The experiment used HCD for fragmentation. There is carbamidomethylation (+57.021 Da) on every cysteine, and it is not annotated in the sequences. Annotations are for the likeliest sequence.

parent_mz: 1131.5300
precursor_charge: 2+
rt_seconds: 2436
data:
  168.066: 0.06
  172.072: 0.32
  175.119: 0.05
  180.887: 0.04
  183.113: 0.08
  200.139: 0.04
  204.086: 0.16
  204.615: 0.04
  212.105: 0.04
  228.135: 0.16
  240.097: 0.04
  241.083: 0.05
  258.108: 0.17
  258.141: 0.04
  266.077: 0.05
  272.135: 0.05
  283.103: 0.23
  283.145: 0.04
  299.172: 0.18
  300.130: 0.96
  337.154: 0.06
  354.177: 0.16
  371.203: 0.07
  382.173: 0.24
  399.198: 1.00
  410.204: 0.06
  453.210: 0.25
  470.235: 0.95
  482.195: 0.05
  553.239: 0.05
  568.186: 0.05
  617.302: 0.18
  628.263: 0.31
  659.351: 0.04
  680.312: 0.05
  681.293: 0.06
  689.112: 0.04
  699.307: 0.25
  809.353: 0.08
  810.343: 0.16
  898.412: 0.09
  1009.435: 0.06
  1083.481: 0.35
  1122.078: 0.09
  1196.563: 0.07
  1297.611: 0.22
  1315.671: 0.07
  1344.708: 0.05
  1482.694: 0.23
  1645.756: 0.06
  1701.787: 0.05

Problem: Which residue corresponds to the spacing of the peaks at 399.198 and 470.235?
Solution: Difference 71.037, in line with alanine (A) (residue mass 71.037).

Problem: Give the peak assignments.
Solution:
m/z 172.072: b1
m/z 200.139: int QV-28
m/z 228.135: int QV
m/z 258.108: y2-18
m/z 272.135: a2
m/z 283.103: b2-17
m/z 299.172: int QVA
m/z 300.130: b2
m/z 371.203: a3
m/z 382.173: b3-17
m/z 399.198: b3
m/z 453.210: b4-17
m/z 470.235: b4
m/z 617.302: b5
m/z 628.263: y5
m/z 681.293: y6-18
m/z 699.307: y6
m/z 809.353: y7-18
m/z 810.343: y7-17
m/z 1009.435: y9-17
m/z 1083.481: y10
m/z 1196.563: y11
m/z 1297.611: y12
m/z 1482.694: y14
m/z 1645.756: y15

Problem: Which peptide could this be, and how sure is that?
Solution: [+43.0058]-QQVAFYGQTLGQAQAHSQEQ (confident, 99%)

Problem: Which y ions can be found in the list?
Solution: y5, y6, y10, y11, y12, y14 and y15.